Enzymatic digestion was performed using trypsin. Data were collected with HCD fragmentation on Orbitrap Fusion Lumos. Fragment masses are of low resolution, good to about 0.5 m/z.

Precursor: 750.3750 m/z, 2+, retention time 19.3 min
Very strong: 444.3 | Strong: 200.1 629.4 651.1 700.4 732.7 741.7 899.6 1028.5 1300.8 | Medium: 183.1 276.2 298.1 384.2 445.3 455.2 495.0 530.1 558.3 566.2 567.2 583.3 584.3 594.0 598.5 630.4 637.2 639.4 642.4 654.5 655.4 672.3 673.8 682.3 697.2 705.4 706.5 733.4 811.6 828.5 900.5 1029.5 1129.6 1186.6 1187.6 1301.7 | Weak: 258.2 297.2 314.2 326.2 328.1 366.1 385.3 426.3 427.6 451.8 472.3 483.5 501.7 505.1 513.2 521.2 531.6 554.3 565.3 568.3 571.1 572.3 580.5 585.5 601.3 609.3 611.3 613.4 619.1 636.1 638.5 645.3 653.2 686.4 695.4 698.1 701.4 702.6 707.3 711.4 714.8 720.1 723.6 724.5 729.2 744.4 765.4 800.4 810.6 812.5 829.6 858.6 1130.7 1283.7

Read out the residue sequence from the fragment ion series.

The precursor's neutral mass is 1498.735 Da, given m/z 750.3750 and charge 2+.

The y series goes from the C-terminus, and its starting value is water plus a proton (19.018):
y2 276.2: +257.2 = a gap that fits A + W, or E + K/Q, or R + T (order open)
y4 444.3: +168.1 = a gap that fits A + P (order open)
y5 572.3: +128.0 = K/Q
y6 629.4: +57.1 = G
y7 700.4: +71.0 = A
y8 828.5: +128.1 = K/Q
y9 899.6: +71.1 = A
y10 1028.5: +128.9 = E
y11 1129.6: +101.1 = T
y12 1186.6: +57.0 = G
y13 1300.8: +114.2 = N
Step from the final y ion to the whole peptide (MH+): 198.9 = a gap that fits A + K/Q (order open)

Reading the b ions from the N-terminus, with a proton (1.007) as the start:
b2 200.1: +199.1 = a gap that fits A + K/Q (order open)
b3 314.2: +114.1 = N
b5 472.3: +158.1 = a gap that fits A + S, or G + T (order open)
b6 601.3: +129.0 = E
b7 672.3: +71.0 = A
b8 800.4: +128.1 = K/Q

That gives {199.1}NGTEA(K/Q)AG(K/Q){168.1}{257.2}; these steps do not settle the rest.

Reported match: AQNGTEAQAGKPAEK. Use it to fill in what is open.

199.1 = AQ (calculated 199.096)
168.1 = PA (calculated 168.090)
257.2 = EK (calculated 257.138)
The whole peptide comes to 1498.738 Da, against 1498.735 measured.

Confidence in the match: confident, 99%
Annotation:
mz,ion
183.1,b2-NH3
200.1,b2
258.2,y2-H2O
276.2,y2
297.2,b3-NH3
314.2,b3
426.3,y4-H2O
444.3,y4
445.3,y4 13C
455.2,b5-NH3
472.3,b5
565.3,y11++
572.3,y5
583.3,b6-H2O
594.0,y12++
601.3,b6
611.3,y6-H2O
629.4,y6
630.4,y6 13C
651.1,y13++
655.4,b7-NH3
672.3,b7
700.4,y7
701.4,y7 13C
714.8,y14++
741.7,precursor-H2O++
800.4,b8
810.6,y8-H2O
828.5,y8
829.6,y8 13C
899.6,y9
900.5,y9 13C
1028.5,y10
1029.5,y10 13C
1129.6,y11
1130.7,y11 13C
1186.6,y12
1187.6,y12 13C
1300.8,y13
1301.7,y13 13C